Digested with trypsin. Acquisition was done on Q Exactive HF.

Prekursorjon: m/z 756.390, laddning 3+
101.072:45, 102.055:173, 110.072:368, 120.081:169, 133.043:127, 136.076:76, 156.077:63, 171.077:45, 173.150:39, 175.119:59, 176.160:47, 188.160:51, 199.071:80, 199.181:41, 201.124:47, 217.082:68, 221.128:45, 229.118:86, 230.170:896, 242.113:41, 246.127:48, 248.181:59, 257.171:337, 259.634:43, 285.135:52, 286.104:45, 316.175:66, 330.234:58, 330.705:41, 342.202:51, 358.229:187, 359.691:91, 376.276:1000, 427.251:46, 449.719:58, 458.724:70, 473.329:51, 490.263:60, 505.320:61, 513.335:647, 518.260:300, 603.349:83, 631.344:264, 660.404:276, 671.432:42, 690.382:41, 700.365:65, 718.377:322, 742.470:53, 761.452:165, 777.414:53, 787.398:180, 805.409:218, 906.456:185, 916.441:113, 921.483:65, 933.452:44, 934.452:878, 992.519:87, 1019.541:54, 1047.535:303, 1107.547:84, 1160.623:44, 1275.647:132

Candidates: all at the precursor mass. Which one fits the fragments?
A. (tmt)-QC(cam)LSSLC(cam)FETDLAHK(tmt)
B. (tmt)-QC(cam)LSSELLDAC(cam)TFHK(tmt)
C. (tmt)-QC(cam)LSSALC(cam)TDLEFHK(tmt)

B, that is, (tmt)-QC(cam)LSSELLDAC(cam)TFHK(tmt). The matched b and y ions number 8 for A, 18 for B and 10 for C.

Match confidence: 0.99
Peaks accounted for:
mz,ion
101.072,immonium Q
102.055,immonium E
110.072,immonium H
120.081,immonium F
133.043,immonium C(cam)
199.071,internal-SE-H2O
201.124,internal-LS
217.082,internal-SE
229.118,internal-LD
230.170,tag ion
257.171,y2^2+
285.135,internal-FH
330.234,a1
330.705,y3^2+
342.202,internal-LLD
358.229,b1
376.276,y1
490.263,a2
513.335,y2
518.260,b2
603.349,a3
631.344,b3
660.404,y3
690.382,a4
700.365,b4-H2O
718.377,b4
761.452,y4
777.414,a5
787.398,b5-H2O
805.409,b5
906.456,a6
916.441,b6-H2O
921.483,y5
934.452,b6
992.519,y6
1019.541,a7
1047.535,b7
1107.547,y7
1160.623,b8
1275.647,b9